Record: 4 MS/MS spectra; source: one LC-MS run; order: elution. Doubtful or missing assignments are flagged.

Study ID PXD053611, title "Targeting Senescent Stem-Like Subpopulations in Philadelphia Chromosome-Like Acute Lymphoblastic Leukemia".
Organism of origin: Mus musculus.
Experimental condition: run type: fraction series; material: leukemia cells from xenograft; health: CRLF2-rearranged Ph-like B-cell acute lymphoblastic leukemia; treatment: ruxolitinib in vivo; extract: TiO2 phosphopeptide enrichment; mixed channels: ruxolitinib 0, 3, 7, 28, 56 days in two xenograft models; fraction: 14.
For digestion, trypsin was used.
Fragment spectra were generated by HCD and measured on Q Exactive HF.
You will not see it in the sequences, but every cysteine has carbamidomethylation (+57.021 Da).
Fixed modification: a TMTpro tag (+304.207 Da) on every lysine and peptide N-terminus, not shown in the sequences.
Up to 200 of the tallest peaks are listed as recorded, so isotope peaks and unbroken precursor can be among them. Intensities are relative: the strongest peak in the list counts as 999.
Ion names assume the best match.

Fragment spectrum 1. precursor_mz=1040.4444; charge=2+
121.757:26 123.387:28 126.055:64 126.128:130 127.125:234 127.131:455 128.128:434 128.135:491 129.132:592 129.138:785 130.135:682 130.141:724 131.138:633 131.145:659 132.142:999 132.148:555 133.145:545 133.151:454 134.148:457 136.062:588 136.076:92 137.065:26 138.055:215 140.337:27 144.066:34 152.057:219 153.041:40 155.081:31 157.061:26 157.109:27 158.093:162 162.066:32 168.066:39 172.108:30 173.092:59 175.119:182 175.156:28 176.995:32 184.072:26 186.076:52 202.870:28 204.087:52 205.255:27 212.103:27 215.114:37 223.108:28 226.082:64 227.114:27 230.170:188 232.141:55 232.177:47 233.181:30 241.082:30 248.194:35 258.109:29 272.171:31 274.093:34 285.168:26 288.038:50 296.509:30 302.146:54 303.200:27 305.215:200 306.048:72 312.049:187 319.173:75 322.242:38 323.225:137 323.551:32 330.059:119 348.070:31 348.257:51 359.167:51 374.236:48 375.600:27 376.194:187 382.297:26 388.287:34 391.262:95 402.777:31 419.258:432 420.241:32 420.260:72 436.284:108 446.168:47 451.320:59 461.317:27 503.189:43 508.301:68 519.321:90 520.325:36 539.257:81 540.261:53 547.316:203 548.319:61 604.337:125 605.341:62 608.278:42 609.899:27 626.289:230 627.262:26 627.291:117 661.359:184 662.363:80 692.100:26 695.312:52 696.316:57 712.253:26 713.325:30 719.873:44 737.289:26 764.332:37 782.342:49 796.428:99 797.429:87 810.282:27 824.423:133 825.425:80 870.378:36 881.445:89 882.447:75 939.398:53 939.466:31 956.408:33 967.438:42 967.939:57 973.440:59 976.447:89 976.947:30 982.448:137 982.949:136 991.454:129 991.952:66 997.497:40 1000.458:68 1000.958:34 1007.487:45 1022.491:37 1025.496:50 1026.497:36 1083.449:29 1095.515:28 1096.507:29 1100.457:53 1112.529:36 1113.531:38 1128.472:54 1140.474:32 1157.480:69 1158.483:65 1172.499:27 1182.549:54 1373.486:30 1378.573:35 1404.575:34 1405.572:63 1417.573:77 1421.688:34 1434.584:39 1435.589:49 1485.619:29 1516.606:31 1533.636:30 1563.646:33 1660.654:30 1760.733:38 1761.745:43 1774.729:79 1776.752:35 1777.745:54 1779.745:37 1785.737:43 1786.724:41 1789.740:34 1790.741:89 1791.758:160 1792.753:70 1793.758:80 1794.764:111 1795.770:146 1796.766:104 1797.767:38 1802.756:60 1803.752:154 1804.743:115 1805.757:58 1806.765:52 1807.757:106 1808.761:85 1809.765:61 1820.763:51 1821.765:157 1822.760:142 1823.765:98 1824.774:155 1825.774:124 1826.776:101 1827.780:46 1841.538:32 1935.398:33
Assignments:
126.128,reporter ion
127.125,reporter ion
127.131,reporter ion
128.128,reporter ion
128.135,reporter ion
129.132,reporter ion
129.138,reporter ion
130.135,reporter ion
130.141,reporter ion
131.138,reporter ion
131.145,reporter ion
132.142,reporter ion
132.148,reporter ion
133.145,reporter ion
133.151,reporter ion
134.148,reporter ion
136.076,Imm-Y
157.109,y1-H2O
158.093,y1-NH3
175.119,y1
215.114,y2-NH3
232.141,y2
302.146,y3-NH3
305.215,cleaved tag
319.173,y3
359.167,y4-NH3
376.194,y4
391.262,a1
419.258,b1
420.260,b1 isotope
519.321,a2
520.325,a2 isotope
539.257,y5
540.261,y5 isotope
547.316,b2
548.319,b2 isotope
604.337,b3
605.341,b3 isotope
608.278,y6-H2O
626.289,y6
627.291,y6 isotope
661.359,b4
662.363,b4 isotope
695.312,y7-H3PO4
696.316,y7-H3PO4 isotope
782.342,y8-H3PO4
796.428,a5
797.429,a5 isotope
824.423,b5
825.425,b5 isotope
881.445,b6
882.447,b6 isotope
956.408,y10-H3PO4
997.497,a8
1007.487,b8-H2O
1025.496,b8
1026.497,b8 isotope
1100.457,y12-H3PO4
1112.529,b9
1113.531,b9 isotope
1157.480,y13-H3PO4
1158.483,y13-H3PO4 isotope
1434.584,y16-H3PO4
1435.589,b12-H2O
Proposed peptide: NQGGYGGSSSSS(ph)SYGSGR with an M+1 precursor
Certainty: weak, 60%
Alternative assignments: NQGGYGGSSSSSS(ph)YGSGR with an M+1 precursor [very weak, 35%]

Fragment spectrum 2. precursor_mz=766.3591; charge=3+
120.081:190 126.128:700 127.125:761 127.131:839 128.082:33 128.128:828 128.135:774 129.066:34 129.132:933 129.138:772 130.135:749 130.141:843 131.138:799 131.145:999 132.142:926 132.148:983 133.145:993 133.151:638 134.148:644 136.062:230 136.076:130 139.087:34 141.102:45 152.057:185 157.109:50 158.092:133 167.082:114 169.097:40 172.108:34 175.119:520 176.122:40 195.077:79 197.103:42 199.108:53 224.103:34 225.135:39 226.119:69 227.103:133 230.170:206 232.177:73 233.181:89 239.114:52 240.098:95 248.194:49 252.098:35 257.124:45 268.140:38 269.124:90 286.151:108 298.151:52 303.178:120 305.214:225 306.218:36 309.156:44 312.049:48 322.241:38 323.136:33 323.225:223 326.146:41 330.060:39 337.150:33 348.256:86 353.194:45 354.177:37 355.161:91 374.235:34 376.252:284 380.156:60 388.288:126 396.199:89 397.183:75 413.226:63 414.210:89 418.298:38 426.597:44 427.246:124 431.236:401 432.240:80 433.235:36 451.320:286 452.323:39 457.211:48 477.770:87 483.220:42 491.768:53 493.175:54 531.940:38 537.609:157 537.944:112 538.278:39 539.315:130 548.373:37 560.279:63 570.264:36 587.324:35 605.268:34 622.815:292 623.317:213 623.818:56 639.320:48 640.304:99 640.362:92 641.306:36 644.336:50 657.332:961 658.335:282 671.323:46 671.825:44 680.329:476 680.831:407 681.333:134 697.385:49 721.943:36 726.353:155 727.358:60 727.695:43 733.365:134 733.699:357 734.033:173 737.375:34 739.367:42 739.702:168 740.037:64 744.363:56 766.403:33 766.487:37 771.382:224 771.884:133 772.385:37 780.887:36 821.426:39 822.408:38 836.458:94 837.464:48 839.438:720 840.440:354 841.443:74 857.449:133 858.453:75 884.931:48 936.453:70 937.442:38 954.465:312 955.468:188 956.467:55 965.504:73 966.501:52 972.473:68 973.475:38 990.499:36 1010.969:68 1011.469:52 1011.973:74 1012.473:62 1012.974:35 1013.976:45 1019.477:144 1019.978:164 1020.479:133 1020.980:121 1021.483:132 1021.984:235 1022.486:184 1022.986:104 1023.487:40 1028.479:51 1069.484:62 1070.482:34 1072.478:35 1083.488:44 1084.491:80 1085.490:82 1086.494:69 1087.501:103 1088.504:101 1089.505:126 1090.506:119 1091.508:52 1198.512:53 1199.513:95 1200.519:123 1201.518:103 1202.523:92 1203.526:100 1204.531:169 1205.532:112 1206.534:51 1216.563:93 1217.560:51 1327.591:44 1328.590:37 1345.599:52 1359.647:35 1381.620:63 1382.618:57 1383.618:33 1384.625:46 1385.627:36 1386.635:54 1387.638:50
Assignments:
120.081,Imm-F
126.128,reporter ion
127.125,reporter ion
127.131,reporter ion
128.128,reporter ion
128.135,reporter ion
129.132,reporter ion
129.138,reporter ion
130.135,reporter ion
130.141,reporter ion
131.138,reporter ion
131.145,reporter ion
132.142,reporter ion
132.148,reporter ion
133.145,reporter ion
133.151,reporter ion
134.148,reporter ion
136.076,Imm-Y
157.109,y1-H2O
158.092,y1-NH3
175.119,y1
176.122,y1 isotope
199.108,PE-CO internal
227.103,PE internal
257.124,QQ internal
286.151,y2-NH3
303.178,y2
305.214,cleaved tag
306.218,cleaved tag isotope
337.150,PEQ-H2O internal
348.256,a1
355.161,PEQ internal
376.252,b1
413.226,y3-H2O
414.210,y3-NH3
427.246,b5++
431.236,y3
432.240,y3 isotope
483.220,PEQQ internal
491.768,b6++
539.315,b2
560.279,y4
622.815,b8++
623.317,b8++ isotope
623.818,b8++ 2nd isotope
639.320,y5-H2O
640.304,y5-NH3
640.362,b3
641.306,y5-NH3 isotope
657.332,y5
658.335,y5 isotope
671.323,b9-H2O++
671.825,b9-H2O++ isotope
680.329,b9++
680.831,b9++ isotope
681.333,b9++ 2nd isotope
697.385,b4
726.353,y6-H3PO4
727.358,y6-H3PO4 isotope
733.365,prec-H3PO4+++
733.699,prec-H3PO4+++ isotope
734.033,prec-H3PO4+++ 2nd isotope
771.382,b11-H3PO4++
771.884,b11-H3PO4++ isotope
772.385,b11-H3PO4++ 2nd isotope
836.458,b5-NH3
837.464,b5-NH3 isotope
839.438,y7-H3PO4
840.440,y7-H3PO4 isotope
841.443,y7-H3PO4 2nd isotope
954.465,y8-H3PO4
955.468,y8-H3PO4 isotope
956.467,y8-H3PO4 2nd isotope
965.504,b6-NH3
966.501,b6-NH3 isotope
1069.484,y9-H3PO4
1070.482,y9-H3PO4 isotope
1216.563,y10-H3PO4
1217.560,y10-H3PO4 isotope
1345.599,y11-H3PO4
1359.647,b9
Proposed peptide: AYTGREFDDLS(ph)PEQQR with an M+1 precursor
Certainty: very strong, 99%
Formula: C89[13C]7H148N25[15N]2O36P; Calculated monoisotopic mass: 2295.0493 Da; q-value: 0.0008; Taxon: Mus musculus; Residues the ladder does not order: F7-D8, L10-S11

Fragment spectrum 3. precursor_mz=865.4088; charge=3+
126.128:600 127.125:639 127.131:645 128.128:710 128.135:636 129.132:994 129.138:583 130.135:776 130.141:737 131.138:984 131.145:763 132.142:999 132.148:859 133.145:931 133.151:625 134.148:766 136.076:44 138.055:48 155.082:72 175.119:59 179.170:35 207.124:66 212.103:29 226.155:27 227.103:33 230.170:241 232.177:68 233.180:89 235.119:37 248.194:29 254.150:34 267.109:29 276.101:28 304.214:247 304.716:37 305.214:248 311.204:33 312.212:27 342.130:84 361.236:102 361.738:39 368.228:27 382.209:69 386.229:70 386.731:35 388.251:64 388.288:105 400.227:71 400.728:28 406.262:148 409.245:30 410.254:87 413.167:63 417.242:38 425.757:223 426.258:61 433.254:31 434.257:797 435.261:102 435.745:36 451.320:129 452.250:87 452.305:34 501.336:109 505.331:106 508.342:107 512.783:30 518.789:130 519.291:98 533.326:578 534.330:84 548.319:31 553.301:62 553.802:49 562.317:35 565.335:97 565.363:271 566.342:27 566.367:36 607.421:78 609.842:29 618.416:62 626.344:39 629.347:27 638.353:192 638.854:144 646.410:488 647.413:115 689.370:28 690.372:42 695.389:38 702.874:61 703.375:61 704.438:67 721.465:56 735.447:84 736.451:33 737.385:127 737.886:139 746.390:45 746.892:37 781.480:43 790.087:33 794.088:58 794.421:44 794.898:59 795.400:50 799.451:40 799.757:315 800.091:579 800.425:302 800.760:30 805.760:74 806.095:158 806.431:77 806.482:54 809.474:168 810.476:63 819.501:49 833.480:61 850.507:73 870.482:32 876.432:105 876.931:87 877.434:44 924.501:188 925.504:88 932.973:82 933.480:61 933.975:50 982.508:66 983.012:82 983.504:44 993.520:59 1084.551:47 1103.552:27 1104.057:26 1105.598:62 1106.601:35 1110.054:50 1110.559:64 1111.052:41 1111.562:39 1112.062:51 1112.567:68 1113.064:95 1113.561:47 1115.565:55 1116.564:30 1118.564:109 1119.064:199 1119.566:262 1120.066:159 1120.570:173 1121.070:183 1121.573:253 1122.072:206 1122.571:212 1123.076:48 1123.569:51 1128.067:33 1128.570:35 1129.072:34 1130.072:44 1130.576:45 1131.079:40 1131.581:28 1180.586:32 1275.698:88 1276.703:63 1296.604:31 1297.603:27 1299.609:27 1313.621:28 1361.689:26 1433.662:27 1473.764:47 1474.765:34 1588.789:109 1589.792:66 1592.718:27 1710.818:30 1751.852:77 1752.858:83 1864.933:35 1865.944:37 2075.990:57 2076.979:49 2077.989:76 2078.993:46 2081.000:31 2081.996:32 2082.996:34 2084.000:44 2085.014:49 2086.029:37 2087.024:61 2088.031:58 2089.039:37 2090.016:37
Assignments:
126.128,reporter ion
127.125,reporter ion
127.131,reporter ion
128.128,reporter ion
128.135,reporter ion
129.132,reporter ion
129.138,reporter ion
130.135,reporter ion
130.141,reporter ion
131.138,reporter ion
131.145,reporter ion
132.142,reporter ion
132.148,reporter ion
133.145,reporter ion
133.151,reporter ion
134.148,reporter ion
136.076,Imm-Y
305.214,cleaved tag
361.236,y4++
361.738,y4++ isotope
406.262,a1
417.242,y5-NH3++
425.757,y5++
426.258,y5++ isotope
434.257,b1
435.261,b1 isotope
451.320,y1
505.331,a2
508.342,y2
518.789,y7++
519.291,y7++ isotope
533.326,b2
534.330,b2 isotope
553.301,y8-H3PO4++
553.802,y8-H3PO4++ isotope
565.363,y3
566.367,y3 isotope
609.842,y9-H3PO4++
618.416,a3
638.353,y10-H3PO4++
638.854,y10-H3PO4++ isotope
646.410,b3
647.413,b3 isotope
702.874,y11-H3PO4++
703.375,y11-H3PO4++ isotope
704.438,y4-NH3
721.465,y4
781.480,a4
809.474,b4
810.476,b4 isotope
833.480,y5-NH3
850.507,y5
924.501,b5
925.504,b5 isotope
993.520,b6-H3PO4
1105.598,y8-H3PO4
1106.601,y8-H3PO4 isotope
1275.698,y10-H3PO4
1276.703,y10-H3PO4 isotope
Proposed peptide: EVLYDS(ph)EGLS(ph)ADERGGK with an M+1 precursor
Certainty: very strong, 99%
Formula: C92[13C]14H173N23[15N]4O43P2; Calculated monoisotopic mass: 2592.2007 Da; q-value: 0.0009; Taxon: Mus musculus; Residues the ladder does not order: S6-S10, A11-D12

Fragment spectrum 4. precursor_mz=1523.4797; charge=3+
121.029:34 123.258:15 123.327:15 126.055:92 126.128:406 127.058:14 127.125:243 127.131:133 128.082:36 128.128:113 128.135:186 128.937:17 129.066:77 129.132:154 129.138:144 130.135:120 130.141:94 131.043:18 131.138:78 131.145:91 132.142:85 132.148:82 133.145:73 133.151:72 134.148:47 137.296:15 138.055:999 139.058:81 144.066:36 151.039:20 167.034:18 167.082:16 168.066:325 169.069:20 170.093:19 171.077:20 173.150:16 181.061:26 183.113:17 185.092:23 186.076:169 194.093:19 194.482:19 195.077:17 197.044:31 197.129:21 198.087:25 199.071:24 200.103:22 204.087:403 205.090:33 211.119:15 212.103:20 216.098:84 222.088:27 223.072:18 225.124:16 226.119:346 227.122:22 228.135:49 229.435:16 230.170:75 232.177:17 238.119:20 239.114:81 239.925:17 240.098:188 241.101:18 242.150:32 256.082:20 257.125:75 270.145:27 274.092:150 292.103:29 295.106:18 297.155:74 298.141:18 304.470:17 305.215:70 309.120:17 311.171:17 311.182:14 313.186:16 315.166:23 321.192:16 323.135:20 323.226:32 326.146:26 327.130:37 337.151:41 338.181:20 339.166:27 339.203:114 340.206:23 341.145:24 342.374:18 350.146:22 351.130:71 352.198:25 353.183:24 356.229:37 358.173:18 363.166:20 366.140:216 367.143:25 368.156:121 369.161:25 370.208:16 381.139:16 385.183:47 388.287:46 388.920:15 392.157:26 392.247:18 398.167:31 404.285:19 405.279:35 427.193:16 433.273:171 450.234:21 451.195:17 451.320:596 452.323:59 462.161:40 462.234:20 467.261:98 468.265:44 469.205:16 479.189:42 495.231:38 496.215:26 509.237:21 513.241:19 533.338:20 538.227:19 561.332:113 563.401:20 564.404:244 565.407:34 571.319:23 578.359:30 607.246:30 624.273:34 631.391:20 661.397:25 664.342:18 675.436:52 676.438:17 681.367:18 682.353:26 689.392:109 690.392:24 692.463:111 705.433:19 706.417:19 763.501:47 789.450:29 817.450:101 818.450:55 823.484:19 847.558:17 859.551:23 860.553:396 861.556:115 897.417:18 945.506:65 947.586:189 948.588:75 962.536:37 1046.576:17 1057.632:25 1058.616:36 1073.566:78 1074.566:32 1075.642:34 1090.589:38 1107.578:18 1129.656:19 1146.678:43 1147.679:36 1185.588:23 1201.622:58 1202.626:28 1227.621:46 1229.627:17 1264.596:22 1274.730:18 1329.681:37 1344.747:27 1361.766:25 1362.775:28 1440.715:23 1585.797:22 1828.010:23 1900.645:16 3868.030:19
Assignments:
126.128,reporter ion
127.125,reporter ion
127.131,reporter ion
128.128,reporter ion
128.135,reporter ion
129.132,reporter ion
129.138,reporter ion
130.135,reporter ion
130.141,reporter ion
131.138,reporter ion
131.145,reporter ion
132.142,reporter ion
132.148,reporter ion
133.145,reporter ion
133.151,reporter ion
134.148,reporter ion
297.155,PAQ internal
305.215,cleaved tag
313.186,AQI internal
315.166,SQV internal
339.203,PQL internal
340.206,PQL internal isotope
358.173,QQT internal
370.208,QLQ internal
385.183,QQQ internal
405.279,a1
433.273,b1
451.320,y1
452.323,y1 isotope
467.261,PQLQ internal
468.265,PQLQ internal isotope
513.241,QQQQ internal
533.338,a2
561.332,b2
564.404,y2
565.407,y2 isotope
661.397,a3
675.436,y3-NH3
676.438,y3-NH3 isotope
682.353,PQLQSQ internal
689.392,b3
690.392,b3 isotope
692.463,y3
763.501,y4
789.450,a4
817.450,b4
818.450,b4 isotope
860.553,y5
861.556,y5 isotope
945.506,b5
947.586,y6
948.588,y6 isotope
1057.632,y7-H2O
1058.616,y7-NH3
1073.566,b6
1074.566,b6 isotope
1075.642,y7
1129.656,y8-NH3
1146.678,y8
1147.679,y8 isotope
1201.622,b7
1202.626,b7 isotope
1274.730,y9
1329.681,b8
1344.747,y10-NH3
1361.766,y10
1362.775,y10 isotope
1440.715,b9-NH3
1585.797,b10
1828.010,y14
Proposed peptide: QQQQQQQQQQQQQQTSQVQVPQLQSQAQSPAQIK with an M+1 precursor
Certainty: moderate, 80%